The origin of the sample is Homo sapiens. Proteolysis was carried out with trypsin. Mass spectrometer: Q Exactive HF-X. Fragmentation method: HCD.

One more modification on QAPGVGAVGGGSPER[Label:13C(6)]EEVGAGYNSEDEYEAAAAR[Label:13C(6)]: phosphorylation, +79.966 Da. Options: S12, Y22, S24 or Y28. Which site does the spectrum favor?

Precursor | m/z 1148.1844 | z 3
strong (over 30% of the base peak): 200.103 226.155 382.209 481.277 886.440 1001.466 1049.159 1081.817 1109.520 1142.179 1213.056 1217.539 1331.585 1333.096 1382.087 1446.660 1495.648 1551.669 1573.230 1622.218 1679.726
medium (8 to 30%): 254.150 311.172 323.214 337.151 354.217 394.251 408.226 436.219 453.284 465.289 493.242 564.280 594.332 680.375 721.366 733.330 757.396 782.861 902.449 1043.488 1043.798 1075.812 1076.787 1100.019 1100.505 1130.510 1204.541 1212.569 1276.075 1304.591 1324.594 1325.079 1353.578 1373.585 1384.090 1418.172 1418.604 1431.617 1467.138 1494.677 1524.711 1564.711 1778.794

It is S12, and not Y22, that fits y22^2 at 1213.056, y16 at 1679.726 and y17 at 1778.794. A modification at S12 accounts for y22^2 at 1213.056, y12 at 1331.585 and y16 at 1679.726, whereas one at S24 does not. Compatible with y22^2 at 1213.056, y12 at 1331.585 and y16 at 1679.726: S12. Not compatible: Y28. The peptide is QAPGVGAVGGGS[Phospho]PER[Label:13C(6)]EEVGAGYNSEDEYEAAAAR[Label:13C(6)]; the site is S12.

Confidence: high, 99%
Peak assignments:
b2: 200.103
int. PGV: 254.150
int. PGVG: 311.172
y3: 323.214
b4-17: 337.151
int. PGVGA: 382.209
y4: 394.251
b5-17: 436.219
y5: 465.289
int. PGVGAV: 481.277
b6-17: 493.242
b7-17: 564.280
y6: 594.332
b8: 680.375
y7: 757.396
y8: 886.440
y9: 1001.466
y32^3: 1081.817
y10: 1130.510
parent-18^3: 1142.179
y22-17^2: 1204.541
y22^2: 1213.056
y11: 1217.539
y24-98^2: 1276.075
y25-98^2: 1304.591
y12: 1331.585
y26-98^2: 1333.096
y25^2: 1353.578
y26-17^2: 1373.585
y26^2: 1382.087
y27^2: 1431.617
y29-98^2: 1446.660
y28^2: 1467.138
y29^2: 1495.648
y31-98^2: 1524.711
y14: 1551.669
y32-98^2: 1573.230
y32^2: 1622.218
y16: 1679.726
y17: 1778.794